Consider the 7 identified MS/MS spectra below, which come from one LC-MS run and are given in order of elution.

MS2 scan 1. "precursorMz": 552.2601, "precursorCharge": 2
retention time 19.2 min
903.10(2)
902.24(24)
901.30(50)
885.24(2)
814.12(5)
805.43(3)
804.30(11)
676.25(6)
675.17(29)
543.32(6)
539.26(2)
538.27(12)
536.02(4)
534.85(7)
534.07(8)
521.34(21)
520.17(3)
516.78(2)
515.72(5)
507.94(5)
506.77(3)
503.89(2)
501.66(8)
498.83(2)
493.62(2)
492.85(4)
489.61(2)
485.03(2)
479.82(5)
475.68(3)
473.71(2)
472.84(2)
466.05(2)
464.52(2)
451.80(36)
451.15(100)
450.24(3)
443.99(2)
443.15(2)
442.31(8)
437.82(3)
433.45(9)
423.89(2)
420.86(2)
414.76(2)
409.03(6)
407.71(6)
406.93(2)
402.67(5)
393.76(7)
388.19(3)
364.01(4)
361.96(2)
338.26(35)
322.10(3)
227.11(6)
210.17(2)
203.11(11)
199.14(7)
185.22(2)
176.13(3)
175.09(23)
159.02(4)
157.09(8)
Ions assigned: 157.09 y(1)-H2O; 175.09 y(1) or a(2); 203.11 b(2); 322.10 y(2); 338.26 y(5) 2+; 409.03 y(3); 451.15 y(7) 2+; 520.17 y(4)-H2O; 538.27 y(4); 539.26 y(4) isotope; 675.17 y(5); 676.25 y(5) isotope; 804.30 y(6); 805.43 y(6) isotope; 901.30 y(7); 902.24 y(7) isotope
Call: TTPEHESFR 99%
Formula: C47H70N14O17
Mass error: +1.2 ppm
Explained intensity: 58%
Bonds covered: 6 of 8
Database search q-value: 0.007
Measured neutral mass: 1102.506 Da
Order taken from the database: F8-R9

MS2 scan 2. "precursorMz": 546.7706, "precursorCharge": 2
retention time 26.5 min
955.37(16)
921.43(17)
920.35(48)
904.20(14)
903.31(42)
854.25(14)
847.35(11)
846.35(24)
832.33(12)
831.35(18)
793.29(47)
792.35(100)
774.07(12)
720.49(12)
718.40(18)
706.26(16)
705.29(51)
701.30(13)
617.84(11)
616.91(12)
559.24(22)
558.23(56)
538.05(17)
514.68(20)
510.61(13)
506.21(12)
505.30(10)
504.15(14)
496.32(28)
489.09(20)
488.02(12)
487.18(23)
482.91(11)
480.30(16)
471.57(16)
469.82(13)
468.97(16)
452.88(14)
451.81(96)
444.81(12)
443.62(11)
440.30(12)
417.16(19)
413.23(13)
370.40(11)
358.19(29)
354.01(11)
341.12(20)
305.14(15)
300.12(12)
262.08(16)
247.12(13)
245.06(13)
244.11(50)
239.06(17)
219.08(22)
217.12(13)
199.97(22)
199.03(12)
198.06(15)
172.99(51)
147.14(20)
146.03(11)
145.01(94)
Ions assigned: 145.01 a(2); 147.14 y(1); 172.99 b(2); 244.11 y(2); 341.12 y(3)-NH3; 358.19 y(3); 451.81 y(8)-H2O 2+; 487.18 y(4); 496.32 y(9) 2+; 558.23 y(5); 559.24 y(5) isotope; 705.29 y(6); 706.26 y(6) isotope; 792.35 y(7); 793.29 y(7) isotope; 831.35 b(8)-H2O; 920.35 y(8); 921.43 y(8) isotope
Call: TAQSFAENPK 99%
Formula: C47H73N13O17
Mass error: +1.7 ppm
Explained intensity: 53%
Bonds covered: 9 of 9
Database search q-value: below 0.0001
Measured neutral mass: 1091.527 Da
Order taken from the database: none

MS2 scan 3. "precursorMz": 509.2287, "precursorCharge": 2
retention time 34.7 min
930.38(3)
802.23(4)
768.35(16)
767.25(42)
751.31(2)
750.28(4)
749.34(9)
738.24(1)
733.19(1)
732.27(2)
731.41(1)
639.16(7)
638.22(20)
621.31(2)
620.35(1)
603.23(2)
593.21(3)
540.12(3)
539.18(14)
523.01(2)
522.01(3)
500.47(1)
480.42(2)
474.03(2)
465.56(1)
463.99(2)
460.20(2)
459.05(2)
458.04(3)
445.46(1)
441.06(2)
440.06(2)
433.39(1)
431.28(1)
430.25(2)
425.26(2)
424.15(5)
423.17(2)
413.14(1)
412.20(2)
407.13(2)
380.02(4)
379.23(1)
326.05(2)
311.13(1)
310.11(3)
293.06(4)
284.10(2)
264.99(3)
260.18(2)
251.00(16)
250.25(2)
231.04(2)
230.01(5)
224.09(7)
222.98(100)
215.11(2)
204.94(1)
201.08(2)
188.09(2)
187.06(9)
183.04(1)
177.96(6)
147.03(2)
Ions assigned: 147.03 y(1); 222.98 a(2); 251.00 b(2); 293.06 y(2)-NH3; 310.11 y(2); 380.02 b(3); 407.13 y(3)-NH3; 424.15 y(3); 425.26 y(3) isotope; 539.18 y(4); 540.12 y(4) isotope; 621.31 y(5)-NH3; 638.22 y(5); 639.16 y(5) isotope; 749.34 y(6)-H2O; 767.25 y(6); 768.35 y(6) isotope; 930.38 y(7)
Call: SYEVDNYK 99%
Formula: C45H64N10O17
Mass error: -2.2 ppm
Explained intensity: 71%
Bonds covered: 7 of 7
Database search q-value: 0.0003
Measured neutral mass: 1016.443 Da
Order taken from the database: none

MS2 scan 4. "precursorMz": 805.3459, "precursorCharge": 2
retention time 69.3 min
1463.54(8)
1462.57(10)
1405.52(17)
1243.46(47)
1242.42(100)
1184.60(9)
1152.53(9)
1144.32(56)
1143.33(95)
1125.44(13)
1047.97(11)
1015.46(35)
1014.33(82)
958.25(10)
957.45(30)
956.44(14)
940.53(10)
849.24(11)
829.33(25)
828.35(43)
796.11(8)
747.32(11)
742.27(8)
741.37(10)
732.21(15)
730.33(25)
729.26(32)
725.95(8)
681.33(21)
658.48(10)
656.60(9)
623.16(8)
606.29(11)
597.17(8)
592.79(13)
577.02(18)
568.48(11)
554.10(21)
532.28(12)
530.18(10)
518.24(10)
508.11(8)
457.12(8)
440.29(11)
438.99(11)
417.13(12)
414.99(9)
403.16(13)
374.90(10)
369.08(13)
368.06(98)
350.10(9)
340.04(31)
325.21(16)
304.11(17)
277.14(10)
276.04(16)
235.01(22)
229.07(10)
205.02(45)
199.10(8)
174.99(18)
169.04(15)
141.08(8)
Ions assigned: 174.99 y(1); 205.02 b(2); 304.11 y(2); 340.04 a(3); 350.10 b(3)-H2O; 368.06 b(3); 369.08 b(3) isotope; 403.16 y(3); 438.99 a(4); 508.11 y(8) 2+; 518.24 y(4); 681.33 y(5); 796.11 precursor-H2O 2+; 828.35 y(6); 829.33 y(6) isotope; 957.45 y(7); 958.25 y(7) isotope; 1014.33 y(8); 1015.46 y(8) isotope; 1125.44 y(9)-H2O; 1143.33 y(9); 1144.32 y(9) isotope; 1242.42 y(10); 1243.46 y(10) isotope; 1405.52 y(11); 1462.57 y(12); 1463.54 y(12) isotope
Call: M(ox)GYVEGEFYDVER 99%
Formula: C71H100N16O25S
Mass error: +0.4 ppm
Explained intensity: 66%
Bonds covered: 12 of 12
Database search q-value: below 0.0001
Measured neutral mass: 1608.677 Da
Order taken from the database: none

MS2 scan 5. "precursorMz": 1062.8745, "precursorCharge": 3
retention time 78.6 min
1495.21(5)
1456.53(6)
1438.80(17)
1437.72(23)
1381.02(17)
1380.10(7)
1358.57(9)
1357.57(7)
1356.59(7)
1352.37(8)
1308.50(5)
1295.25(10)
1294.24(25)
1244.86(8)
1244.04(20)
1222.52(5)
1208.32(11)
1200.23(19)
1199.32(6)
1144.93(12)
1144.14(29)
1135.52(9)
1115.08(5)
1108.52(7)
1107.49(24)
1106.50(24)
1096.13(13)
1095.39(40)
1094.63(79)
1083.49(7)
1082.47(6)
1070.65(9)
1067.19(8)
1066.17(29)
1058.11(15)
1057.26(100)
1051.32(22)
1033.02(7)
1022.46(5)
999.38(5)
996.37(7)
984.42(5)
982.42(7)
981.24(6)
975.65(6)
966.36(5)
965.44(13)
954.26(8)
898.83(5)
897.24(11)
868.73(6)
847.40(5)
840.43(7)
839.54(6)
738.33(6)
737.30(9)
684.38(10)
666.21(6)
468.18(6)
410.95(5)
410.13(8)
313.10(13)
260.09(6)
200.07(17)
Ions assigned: 200.07 b(2); 260.09 y(2); 313.10 b(3); 410.13 b(4)-H2O; 468.18 b(5)-NH3; 839.54 y(7); 868.73 y(15) 2+; 897.24 y(16) 2+; 982.42 b(10)-NH3; 984.42 b(19) 2+; 999.38 b(10); 1066.17 y(19) 2+; 1094.63 y(20) 2+; 1106.50 y(10); 1144.14 y(21) 2+; 1208.32 y(22) 2+; 1244.04 y(23) 2+; 1294.24 y(24) 2+; 1356.59 y(12); 1357.57 y(12) isotope; 1380.10 y(26) 2+; 1437.72 y(27) 2+
Call: QAIDGDTAQVGPQIGEHLHLPAVTYAEDIK 99%
Formula: C140H220N38O47
Mass error: +0.7 ppm
Explained intensity: 41%
Bonds covered: 16 of 29
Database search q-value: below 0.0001
Measured neutral mass: 3185.602 Da
Order taken from the database: Q1-A2, G5-D6, P12-I14, E16-L18, P21-V23, T24-D28, I29-K30

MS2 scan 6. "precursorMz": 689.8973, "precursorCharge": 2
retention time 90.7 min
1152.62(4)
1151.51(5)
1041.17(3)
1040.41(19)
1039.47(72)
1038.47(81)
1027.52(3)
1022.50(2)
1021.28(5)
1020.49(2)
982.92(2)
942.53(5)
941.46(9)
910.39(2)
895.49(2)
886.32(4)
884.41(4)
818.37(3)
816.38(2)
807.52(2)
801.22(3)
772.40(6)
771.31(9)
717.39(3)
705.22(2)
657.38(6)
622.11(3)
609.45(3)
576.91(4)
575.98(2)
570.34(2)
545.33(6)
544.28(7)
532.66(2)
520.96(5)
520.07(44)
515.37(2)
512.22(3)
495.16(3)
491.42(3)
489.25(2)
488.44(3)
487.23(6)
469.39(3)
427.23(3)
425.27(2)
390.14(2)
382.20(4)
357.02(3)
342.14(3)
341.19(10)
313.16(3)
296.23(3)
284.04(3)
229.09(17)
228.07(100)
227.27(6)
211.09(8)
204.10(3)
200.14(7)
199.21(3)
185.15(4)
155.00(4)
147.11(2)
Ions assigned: 147.11 y(1); 200.14 a(2); 204.10 y(2); 211.09 b(2)-NH3; 228.07 b(2); 313.16 a(3); 341.19 b(3); 390.14 y(3); 487.23 y(4); 495.16 b(5); 520.07 y(10) 2+; 544.28 y(5); 657.38 y(6); 771.31 y(7); 772.40 y(7) isotope; 818.37 b(8)-NH3; 884.41 y(8); 941.46 y(9); 942.53 y(9) isotope; 1020.49 y(10)-H2O; 1038.47 y(10); 1151.51 y(11); 1152.62 y(11) isotope
Call: INIPGINLGPWGK 99%
Formula: C65H103N17O16
Mass error: +2.3 ppm
Explained intensity: 59%
Bonds covered: 11 of 12
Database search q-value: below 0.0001
Measured neutral mass: 1377.780 Da
Order taken from the database: I1-N2

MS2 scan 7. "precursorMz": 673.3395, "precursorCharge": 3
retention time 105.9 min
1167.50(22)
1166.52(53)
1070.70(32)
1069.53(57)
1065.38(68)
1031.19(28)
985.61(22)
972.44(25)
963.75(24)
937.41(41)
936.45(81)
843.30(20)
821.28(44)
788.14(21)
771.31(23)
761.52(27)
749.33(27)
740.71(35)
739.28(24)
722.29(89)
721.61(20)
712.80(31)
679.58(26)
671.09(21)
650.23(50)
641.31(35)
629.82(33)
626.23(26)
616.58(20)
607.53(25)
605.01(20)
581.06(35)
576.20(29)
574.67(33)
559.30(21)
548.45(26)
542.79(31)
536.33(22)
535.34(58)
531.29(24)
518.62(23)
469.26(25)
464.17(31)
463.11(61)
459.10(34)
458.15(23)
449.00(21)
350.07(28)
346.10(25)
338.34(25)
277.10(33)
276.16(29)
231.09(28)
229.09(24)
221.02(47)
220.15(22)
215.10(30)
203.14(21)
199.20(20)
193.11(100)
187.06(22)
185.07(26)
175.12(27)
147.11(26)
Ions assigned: 147.11 y(1); 193.11 a(2); 221.02 b(2); 350.07 b(3); 463.11 b(4); 576.20 b(5); 722.29 y(6); 739.28 b(6); 771.31 b(13) 2+; 821.28 y(7); 936.45 y(8) or b(16) 2+; 1065.38 y(9); 1166.52 y(10); 1167.50 y(10) isotope
Call: GYEILYLTEDVDEFALK 99%
Formula: C94H140N18O31
Mass error: +1.7 ppm
Explained intensity: 33%
Bonds covered: 11 of 16
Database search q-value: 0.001
Measured neutral mass: 2016.997 Da
Order taken from the database: G1-Y2, E9-D10, D12-E13, F14-L16

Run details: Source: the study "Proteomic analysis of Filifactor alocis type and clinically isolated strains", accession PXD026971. The biological source of the sample is Filifactor alocis. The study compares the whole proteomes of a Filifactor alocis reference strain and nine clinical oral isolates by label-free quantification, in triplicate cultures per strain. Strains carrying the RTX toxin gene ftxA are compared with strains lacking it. Plate-grown cells (FAA, anaerobic, 3 days) suspended in PBS, digested with PreOmics iST kit; nano-LC C18 (EASY-Spray) 110 min gradient, Orbitrap Fusion DDA, HCD ion trap MS/MS; pooled reference sample for Progenesis label-free quantification. The protease here was trypsin. Instrument: Orbitrap Fusion; fragmentation: HCD. The fragment scans are low resolution (about ±0.5 m/z).